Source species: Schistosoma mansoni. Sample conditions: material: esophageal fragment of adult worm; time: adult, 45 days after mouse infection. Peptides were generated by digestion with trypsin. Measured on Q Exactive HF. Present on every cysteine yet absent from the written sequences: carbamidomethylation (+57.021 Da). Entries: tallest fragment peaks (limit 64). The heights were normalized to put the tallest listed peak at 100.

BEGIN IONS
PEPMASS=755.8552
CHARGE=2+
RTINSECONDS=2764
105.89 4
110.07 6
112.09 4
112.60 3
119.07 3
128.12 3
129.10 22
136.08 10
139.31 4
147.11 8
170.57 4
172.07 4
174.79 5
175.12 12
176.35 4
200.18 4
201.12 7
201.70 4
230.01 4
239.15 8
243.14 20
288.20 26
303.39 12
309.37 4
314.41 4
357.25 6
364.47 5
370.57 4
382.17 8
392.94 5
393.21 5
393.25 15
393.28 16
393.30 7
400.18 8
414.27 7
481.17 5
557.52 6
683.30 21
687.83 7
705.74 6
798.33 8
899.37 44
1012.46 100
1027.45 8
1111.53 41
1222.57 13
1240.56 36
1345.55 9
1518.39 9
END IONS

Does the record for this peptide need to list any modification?
Yes. Reportable: deamidation on N9.

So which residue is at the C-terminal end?
It is arginine (R).

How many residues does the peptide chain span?
14 residues in total.

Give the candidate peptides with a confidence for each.
GGGVEVITN(+0.98)EYSER (prob. 0.99)

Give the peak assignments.
1012.46 -> y8; 899.37 -> y7; 1111.53 -> y9; 1240.56 -> y10; 683.30 -> y5; 1222.57 -> y10-H2O; 175.12 -> y1; 136.08 -> imm(Y); 400.18 -> b5; 798.33 -> y6; 382.17 -> b5-H2O; 172.07 -> b3; 112.09 -> imm(R-NH3)